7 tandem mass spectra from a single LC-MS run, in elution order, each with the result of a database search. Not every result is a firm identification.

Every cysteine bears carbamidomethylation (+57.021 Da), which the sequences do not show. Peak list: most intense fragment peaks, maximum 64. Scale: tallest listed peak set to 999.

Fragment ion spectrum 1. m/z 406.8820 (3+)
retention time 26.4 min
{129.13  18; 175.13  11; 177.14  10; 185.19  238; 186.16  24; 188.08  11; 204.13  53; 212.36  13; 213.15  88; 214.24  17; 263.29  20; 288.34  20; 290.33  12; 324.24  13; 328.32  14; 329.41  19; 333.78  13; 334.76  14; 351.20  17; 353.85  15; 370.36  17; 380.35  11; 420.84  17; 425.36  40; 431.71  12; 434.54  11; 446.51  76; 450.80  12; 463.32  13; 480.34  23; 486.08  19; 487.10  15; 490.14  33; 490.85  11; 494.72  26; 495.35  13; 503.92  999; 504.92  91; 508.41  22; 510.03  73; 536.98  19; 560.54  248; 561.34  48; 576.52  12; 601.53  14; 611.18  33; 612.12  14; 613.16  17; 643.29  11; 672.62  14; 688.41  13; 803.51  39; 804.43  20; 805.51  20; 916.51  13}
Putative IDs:
  VLDSLDRTN[+0.9840]GK, probability 0.98
Precursor mass error: -0.8 ppm
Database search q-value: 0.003
Ions assigned:
{129.13  18 ?; 175.13  11 ?; 177.14  10 ?; 185.19  238 a2; 186.16  24 ?; 188.08  11 ?; 204.13  53 y2; 212.36  13 ?; 213.15  88 b2; 214.24  17 ?; 263.29  20 ?; 288.34  20 ?; 290.33  12 ?; 324.24  13 ?; 328.32  14 ?; 329.41  19 ?; 333.78  13 ?; 334.76  14 ?; 351.20  17 ?; 353.85  15 ?; 370.36  17 ?; 380.35  11 ?; 420.84  17 ?; 425.36  40 ?; 431.71  12 ?; 434.54  11 ?; 446.51  76 y8++; 450.80  12 ?; 463.32  13 ?; 480.34  23 ?; 486.08  19 ?; 487.10  15 ?; 490.14  33 ?; 490.85  11 ?; 494.72  26 y9-H2O++; 495.35  13 ?; 503.92  999 y9++; 504.92  91 ?; 508.41  22 b9++; 510.03  73 ?; 536.98  19 ?; 560.54  248 y10++; 561.34  48 ?; 576.52  12 ?; 601.53  14 ?; 611.18  33 ?; 612.12  14 ?; 613.16  17 ?; 643.29  11 ?; 672.62  14 ?; 688.41  13 ?; 803.51  39 ?; 804.43  20 ?; 805.51  20 ?; 916.51  13 ?}

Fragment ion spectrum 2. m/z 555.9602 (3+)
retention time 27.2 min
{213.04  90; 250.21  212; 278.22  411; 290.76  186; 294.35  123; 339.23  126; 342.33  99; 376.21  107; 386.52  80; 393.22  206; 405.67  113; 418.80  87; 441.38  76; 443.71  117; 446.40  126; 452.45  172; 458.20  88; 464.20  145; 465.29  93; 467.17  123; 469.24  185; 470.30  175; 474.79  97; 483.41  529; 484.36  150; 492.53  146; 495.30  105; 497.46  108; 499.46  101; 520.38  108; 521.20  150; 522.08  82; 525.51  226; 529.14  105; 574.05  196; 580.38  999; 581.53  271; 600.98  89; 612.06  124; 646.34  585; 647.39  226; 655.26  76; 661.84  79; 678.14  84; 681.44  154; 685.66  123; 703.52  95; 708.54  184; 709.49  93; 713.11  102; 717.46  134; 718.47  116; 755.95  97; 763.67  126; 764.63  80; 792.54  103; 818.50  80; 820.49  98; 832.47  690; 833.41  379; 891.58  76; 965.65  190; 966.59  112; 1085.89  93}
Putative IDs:
  EVKQLQEETPPGGPR selected as M+1, probability 0.99
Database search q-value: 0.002
Ions assigned:
{213.04  90 ?; 250.21  212 ?; 278.22  411 ?; 290.76  186 ?; 294.35  123 ?; 339.23  126 b3-H2O; 342.33  99 ?; 376.21  107 ?; 386.52  80 ?; 393.22  206 ?; 405.67  113 y8++; 418.80  87 ?; 441.38  76 ?; 443.71  117 ?; 446.40  126 ?; 452.45  172 ?; 458.20  88 ?; 464.20  145 ?; 465.29  93 ?; 467.17  123 ?; 469.24  185 ?; 470.30  175 ?; 474.79  97 ?; 483.41  529 y5; 484.36  150 y5 13C; 492.53  146 ?; 495.30  105 ?; 497.46  108 ?; 499.46  101 ?; 520.38  108 ?; 521.20  150 ?; 522.08  82 ?; 525.51  226 ?; 529.14  105 ?; 574.05  196 ?; 580.38  999 y6; 581.53  271 y6 13C; 600.98  89 ?; 612.06  124 ?; 646.34  585 ?; 647.39  226 ?; 655.26  76 y12++; 661.84  79 ?; 678.14  84 ?; 681.44  154 y7; 685.66  123 ?; 703.52  95 ?; 708.54  184 b6-H2O; 709.49  93 b6-H2O 13C; 713.11  102 ?; 717.46  134 ?; 718.47  116 ?; 755.95  97 ?; 763.67  126 ?; 764.63  80 ?; 792.54  103 ?; 818.50  80 ?; 820.49  98 ?; 832.47  690 ?; 833.41  379 ?; 891.58  76 ?; 965.65  190 ?; 966.59  112 ?; 1085.89  93 ?}

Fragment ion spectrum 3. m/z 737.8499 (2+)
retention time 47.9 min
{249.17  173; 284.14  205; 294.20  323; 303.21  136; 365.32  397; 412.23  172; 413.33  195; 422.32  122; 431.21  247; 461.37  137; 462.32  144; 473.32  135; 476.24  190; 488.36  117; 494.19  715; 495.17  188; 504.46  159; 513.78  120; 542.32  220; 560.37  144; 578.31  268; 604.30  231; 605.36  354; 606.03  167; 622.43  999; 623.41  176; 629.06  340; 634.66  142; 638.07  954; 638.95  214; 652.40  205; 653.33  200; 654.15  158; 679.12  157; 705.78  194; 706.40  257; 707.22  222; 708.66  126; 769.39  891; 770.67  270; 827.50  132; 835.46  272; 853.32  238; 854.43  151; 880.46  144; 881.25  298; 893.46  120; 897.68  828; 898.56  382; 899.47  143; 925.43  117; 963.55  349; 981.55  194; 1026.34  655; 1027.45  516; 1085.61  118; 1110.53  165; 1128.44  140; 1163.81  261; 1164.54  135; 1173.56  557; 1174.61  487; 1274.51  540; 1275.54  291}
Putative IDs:
  TVTFQ[+0.9840]QFQEAM[+15.9949]K, probability 0.90
  TVTFQQ[+0.9840]FQEAM[+15.9949]K, probability 0.10
Too few site-determining ions to place the modification firmly.
Precursor mass error: +2.9 ppm
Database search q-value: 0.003
Source protein: Tubulin polymerization promoting protein family member 2 (TPPP2, A0A8D0QLY7)
Ions assigned (top candidate):
{249.17  173 ?; 284.14  205 b3-H2O; 294.20  323 y2; 303.21  136 ?; 365.32  397 y3; 412.23  172 ?; 413.33  195 ?; 422.32  122 ?; 431.21  247 b4-H2O; 461.37  137 ?; 462.32  144 ?; 473.32  135 ?; 476.24  190 y4-H2O; 488.36  117 ?; 494.19  715 y4; 495.17  188 y4 13C; 504.46  159 ?; 513.78  120 y8++; 542.32  220 ?; 560.37  144 b5-H2O; 578.31  268 b5; 604.30  231 y5-H2O; 605.36  354 ?; 606.03  167 ?; 622.43  999 y5; 623.41  176 y5 13C; 629.06  340 ?; 634.66  142 ?; 638.07  954 y10++; 638.95  214 ?; 652.40  205 ?; 653.33  200 ?; 654.15  158 ?; 679.12  157 ?; 705.78  194 ?; 706.40  257 b6; 707.22  222 ?; 708.66  126 ?; 769.39  891 y6; 770.67  270 ?; 827.50  132 ?; 835.46  272 b7-H2O; 853.32  238 b7; 854.43  151 b7 13C; 880.46  144 y7-NH3; 881.25  298 ?; 893.46  120 ?; 897.68  828 y7; 898.56  382 y7 13C; 899.47  143 ?; 925.43  117 ?; 963.55  349 b8-H2O; 981.55  194 b8; 1026.34  655 y8; 1027.45  516 y8 13C; 1085.61  118 ?; 1110.53  165 b9; 1128.44  140 ?; 1163.81  261 ?; 1164.54  135 b10-NH3; 1173.56  557 y9; 1174.61  487 y9 13C; 1274.51  540 y10; 1275.54  291 y10 13C}

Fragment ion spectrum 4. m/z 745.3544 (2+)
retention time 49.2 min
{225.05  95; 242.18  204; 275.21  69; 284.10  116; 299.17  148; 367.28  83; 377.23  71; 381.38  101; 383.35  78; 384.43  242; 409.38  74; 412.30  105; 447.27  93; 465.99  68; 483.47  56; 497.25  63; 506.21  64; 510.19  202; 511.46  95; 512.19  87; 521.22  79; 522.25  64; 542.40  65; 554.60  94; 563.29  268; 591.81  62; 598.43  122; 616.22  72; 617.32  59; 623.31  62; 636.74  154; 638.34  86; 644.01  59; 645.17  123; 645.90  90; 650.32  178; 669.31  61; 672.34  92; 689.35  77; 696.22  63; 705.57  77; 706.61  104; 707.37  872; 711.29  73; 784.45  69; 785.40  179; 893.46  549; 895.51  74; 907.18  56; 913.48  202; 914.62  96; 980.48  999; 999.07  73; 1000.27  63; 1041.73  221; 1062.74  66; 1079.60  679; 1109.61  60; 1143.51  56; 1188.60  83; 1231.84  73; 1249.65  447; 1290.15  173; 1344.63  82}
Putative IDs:
  TVTFQQFQEAM[+31.9898]K, probability 0.90
Precursor mass error: +1.6 ppm
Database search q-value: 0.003
Source protein: Tubulin polymerization promoting protein family member 2 (TPPP2, A0A8D0QLY7)
Ions assigned:
{225.05  95 ?; 242.18  204 ?; 275.21  69 ?; 284.10  116 b3-H2O; 299.17  148 ?; 367.28  83 ?; 377.23  71 ?; 381.38  101 y3; 383.35  78 ?; 384.43  242 y6-H2O++; 409.38  74 ?; 412.30  105 ?; 447.27  93 ?; 465.99  68 ?; 483.47  56 ?; 497.25  63 ?; 506.21  64 ?; 510.19  202 y4; 511.46  95 ?; 512.19  87 ?; 521.22  79 y8++; 522.25  64 ?; 542.40  65 ?; 554.60  94 ?; 563.29  268 ?; 591.81  62 ?; 598.43  122 ?; 616.22  72 ?; 617.32  59 ?; 623.31  62 ?; 636.74  154 ?; 638.34  86 y5; 644.01  59 ?; 645.17  123 ?; 645.90  90 ?; 650.32  178 ?; 669.31  61 ?; 672.34  92 ?; 689.35  77 ?; 696.22  63 ?; 705.57  77 b6; 706.61  104 ?; 707.37  872 ?; 711.29  73 ?; 784.45  69 ?; 785.40  179 y6; 893.46  549 ?; 895.51  74 y7-H2O; 907.18  56 ?; 913.48  202 y7; 914.62  96 y7 13C; 980.48  999 b8; 999.07  73 ?; 1000.27  63 ?; 1041.73  221 y8; 1062.74  66 ?; 1079.60  679 ?; 1109.61  60 b9; 1143.51  56 ?; 1188.60  83 y9; 1231.84  73 ?; 1249.65  447 ?; 1290.15  173 ?; 1344.63  82 ?}

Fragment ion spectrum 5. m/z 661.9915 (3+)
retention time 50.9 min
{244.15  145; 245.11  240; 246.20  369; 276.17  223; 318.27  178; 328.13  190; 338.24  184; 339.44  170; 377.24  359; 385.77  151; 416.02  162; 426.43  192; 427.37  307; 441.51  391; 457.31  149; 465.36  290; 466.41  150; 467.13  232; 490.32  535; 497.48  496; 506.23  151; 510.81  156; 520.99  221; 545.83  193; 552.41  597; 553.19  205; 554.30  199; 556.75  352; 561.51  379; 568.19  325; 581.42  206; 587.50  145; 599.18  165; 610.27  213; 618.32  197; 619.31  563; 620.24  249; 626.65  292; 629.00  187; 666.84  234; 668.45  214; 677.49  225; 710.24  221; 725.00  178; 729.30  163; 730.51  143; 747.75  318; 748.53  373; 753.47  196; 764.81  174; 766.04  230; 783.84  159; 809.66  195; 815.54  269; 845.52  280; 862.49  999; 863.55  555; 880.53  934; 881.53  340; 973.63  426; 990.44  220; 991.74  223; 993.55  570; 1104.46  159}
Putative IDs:
  DLVHTEGQLQNEEIMAR selected as M+1, probability 0.99
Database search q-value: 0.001
Ions assigned:
{244.15  145 ?; 245.11  240 ?; 246.20  369 y2; 276.17  223 ?; 318.27  178 ?; 328.13  190 b3; 338.24  184 ?; 339.44  170 ?; 377.24  359 y3; 385.77  151 ?; 416.02  162 ?; 426.43  192 ?; 427.37  307 ?; 441.51  391 ?; 457.31  149 ?; 465.36  290 b4; 466.41  150 ?; 467.13  232 ?; 490.32  535 y4; 497.48  496 b9++; 506.23  151 ?; 510.81  156 ?; 520.99  221 ?; 545.83  193 ?; 552.41  597 y9++; 553.19  205 ?; 554.30  199 ?; 556.75  352 ?; 561.51  379 b10++; 568.19  325 ?; 581.42  206 ?; 587.50  145 ?; 599.18  165 ?; 610.27  213 ?; 618.32  197 b11++; 619.31  563 y5; 620.24  249 y5 13C; 626.65  292 ?; 629.00  187 ?; 666.84  234 ?; 668.45  214 ?; 677.49  225 ?; 710.24  221 ?; 725.00  178 ?; 729.30  163 ?; 730.51  143 ?; 747.75  318 b13++; 748.53  373 y6; 753.47  196 ?; 764.81  174 ?; 766.04  230 ?; 783.84  159 ?; 809.66  195 ?; 815.54  269 ?; 845.52  280 ?; 862.49  999 y7; 863.55  555 y7 13C; 880.53  934 b8; 881.53  340 b8 13C; 973.63  426 ?; 990.44  220 y8; 991.74  223 ?; 993.55  570 b9; 1104.46  159 ?}

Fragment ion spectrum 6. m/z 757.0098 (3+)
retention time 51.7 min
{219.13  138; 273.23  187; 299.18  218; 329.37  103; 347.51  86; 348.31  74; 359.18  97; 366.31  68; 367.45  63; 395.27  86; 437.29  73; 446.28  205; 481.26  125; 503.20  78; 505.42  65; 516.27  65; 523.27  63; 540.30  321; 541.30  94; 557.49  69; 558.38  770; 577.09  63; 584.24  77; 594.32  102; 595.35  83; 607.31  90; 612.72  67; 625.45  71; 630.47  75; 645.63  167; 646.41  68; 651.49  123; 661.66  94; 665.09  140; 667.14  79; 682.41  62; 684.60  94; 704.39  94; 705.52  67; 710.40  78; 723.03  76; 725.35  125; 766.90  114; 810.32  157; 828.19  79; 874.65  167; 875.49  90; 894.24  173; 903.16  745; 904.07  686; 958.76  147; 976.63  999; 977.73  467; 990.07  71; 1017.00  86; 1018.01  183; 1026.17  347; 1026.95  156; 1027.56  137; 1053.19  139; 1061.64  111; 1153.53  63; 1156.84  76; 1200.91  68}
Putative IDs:
  FAVFGESSSSGTEMN[+0.9840]NKNFSK, probability 0.40
  FAVFGESSSSGTEMNN[+0.9840]KNFSK, probability 0.20
  FAVFGESSSSGTEMNNKN[+0.9840]FSK, probability 0.20
  other, probability 0.20
Too few site-determining ions to place the modification firmly.
Source protein: Tubulin polymerization promoting protein family member 2 (TPPP2, A0A8D0QLY7)
Ions assigned (top candidate):
{219.13  138 b2; 273.23  187 ?; 299.18  218 ?; 329.37  103 ?; 347.51  86 ?; 348.31  74 ?; 359.18  97 ?; 366.31  68 ?; 367.45  63 ?; 395.27  86 ?; 437.29  73 a4; 446.28  205 ?; 481.26  125 ?; 503.20  78 ?; 505.42  65 ?; 516.27  65 ?; 523.27  63 ?; 540.30  321 y15+++; 541.30  94 ?; 557.49  69 ?; 558.38  770 ?; 577.09  63 ?; 584.24  77 ?; 594.32  102 ?; 595.35  83 ?; 607.31  90 y10++; 612.72  67 ?; 625.45  71 ?; 630.47  75 ?; 645.63  167 ?; 646.41  68 ?; 651.49  123 b6 or y18+++; 661.66  94 ?; 665.09  140 ?; 667.14  79 ?; 682.41  62 ?; 684.60  94 y19+++; 704.39  94 ?; 705.52  67 ?; 710.40  78 a7; 723.03  76 y13++; 725.35  125 ?; 766.90  114 ?; 810.32  157 y15++; 828.19  79 ?; 874.65  167 y16++; 875.49  90 ?; 894.24  173 ?; 903.16  745 y17++; 904.07  686 ?; 958.76  147 ?; 976.63  999 y18++; 977.73  467 ?; 990.07  71 ?; 1017.00  86 y19-H2O++; 1018.01  183 ?; 1026.17  347 y19++; 1026.95  156 ?; 1027.56  137 ?; 1053.19  139 ?; 1061.64  111 y20++; 1153.53  63 ?; 1156.84  76 ?; 1200.91  68 ?}

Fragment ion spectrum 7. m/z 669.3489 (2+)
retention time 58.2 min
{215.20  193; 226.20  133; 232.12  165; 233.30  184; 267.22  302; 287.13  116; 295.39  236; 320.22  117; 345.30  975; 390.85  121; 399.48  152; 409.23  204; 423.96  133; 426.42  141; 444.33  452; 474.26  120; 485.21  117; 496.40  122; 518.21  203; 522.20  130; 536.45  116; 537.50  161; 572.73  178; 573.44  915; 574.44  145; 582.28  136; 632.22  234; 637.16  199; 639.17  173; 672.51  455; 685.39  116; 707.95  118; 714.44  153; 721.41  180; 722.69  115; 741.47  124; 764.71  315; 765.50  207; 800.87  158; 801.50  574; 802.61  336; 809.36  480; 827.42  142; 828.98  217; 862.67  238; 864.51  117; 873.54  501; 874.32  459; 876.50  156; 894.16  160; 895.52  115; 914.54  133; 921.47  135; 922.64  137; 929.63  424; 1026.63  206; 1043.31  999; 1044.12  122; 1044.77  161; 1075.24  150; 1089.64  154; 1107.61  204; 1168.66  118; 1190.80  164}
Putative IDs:
  FFNQQ[+0.9840]VEVLGR, probability 0.90
  FFNQ[+0.9840]QVEVLGR, probability 0.05
Too few site-determining ions to place the modification firmly.
Precursor mass error: +4.3 ppm
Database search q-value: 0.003
Source protein: Zona pellucida-binding protein 1 (ZPBP, Q29108)
Ions assigned (top candidate):
{215.20  193 y2-NH3; 226.20  133 ?; 232.12  165 y2; 233.30  184 ?; 267.22  302 a2; 287.13  116 ?; 295.39  236 ?; 320.22  117 ?; 345.30  975 y3; 390.85  121 ?; 399.48  152 ?; 409.23  204 b3; 423.96  133 ?; 426.42  141 y4-H2O; 444.33  452 y4; 474.26  120 ?; 485.21  117 ?; 496.40  122 ?; 518.21  203 ?; 522.20  130 ?; 536.45  116 ?; 537.50  161 ?; 572.73  178 ?; 573.44  915 y5; 574.44  145 y5 13C; 582.28  136 ?; 632.22  234 ?; 637.16  199 ?; 639.17  173 ?; 672.51  455 y6; 685.39  116 ?; 707.95  118 ?; 714.44  153 ?; 721.41  180 ?; 722.69  115 ?; 741.47  124 ?; 764.71  315 ?; 765.50  207 ?; 800.87  158 ?; 801.50  574 y7; 802.61  336 y7 13C; 809.36  480 ?; 827.42  142 ?; 828.98  217 ?; 862.67  238 ?; 864.51  117 ?; 873.54  501 ?; 874.32  459 ?; 876.50  156 b7-H2O; 894.16  160 ?; 895.52  115 ?; 914.54  133 ?; 921.47  135 ?; 922.64  137 ?; 929.63  424 y8; 1026.63  206 y9-NH3; 1043.31  999 ?; 1044.12  122 ?; 1044.77  161 ?; 1075.24  150 ?; 1089.64  154 b9-NH3; 1107.61  204 ?; 1168.66  118 ?; 1190.80  164 y10}

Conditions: Organism(s): Sus scrofa domesticus. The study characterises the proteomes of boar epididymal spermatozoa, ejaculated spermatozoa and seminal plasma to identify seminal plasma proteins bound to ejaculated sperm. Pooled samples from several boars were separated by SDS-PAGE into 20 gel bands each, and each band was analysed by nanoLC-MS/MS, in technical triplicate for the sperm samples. Sample conditions: strain: Pietrain; material: epididymal spermatozoa; health: mature fertile; fraction: gel band 16; extract: SDS extraction, SDS-PAGE in-gel tryptic digest. Protein digestion was performed with trypsin. Acquired on LTQ Orbitrap Velos with CID. Low-resolution MS/MS; allow 0.5 m/z on fragment masses.